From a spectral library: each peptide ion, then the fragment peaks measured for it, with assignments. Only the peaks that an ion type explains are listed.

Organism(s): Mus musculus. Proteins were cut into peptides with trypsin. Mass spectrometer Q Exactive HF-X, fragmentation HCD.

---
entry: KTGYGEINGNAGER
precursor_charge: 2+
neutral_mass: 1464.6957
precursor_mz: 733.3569
mass: [101.107,136.075,175.119,230.149,603.283,636.302,669.319,717.337,724.350,724.844,830.416,1016.475,1017.464,1034.479,1179.526,1236.556,1337.607]
RelativeIntensity: [0.19,0.22,0.32,0.30,0.41,0.20,0.32,0.74,0.57,0.99,0.82,0.96,0.59,0.30,0.23,1.00,0.84]
annotation: ["a1","Imm-Y","y1","b2","y6","b6","y13++","y7","precursor-H2O++","precursor-NH3++","y8","y10","b10-NH3","b10","y11","y12","y13"]
Probability: 0.99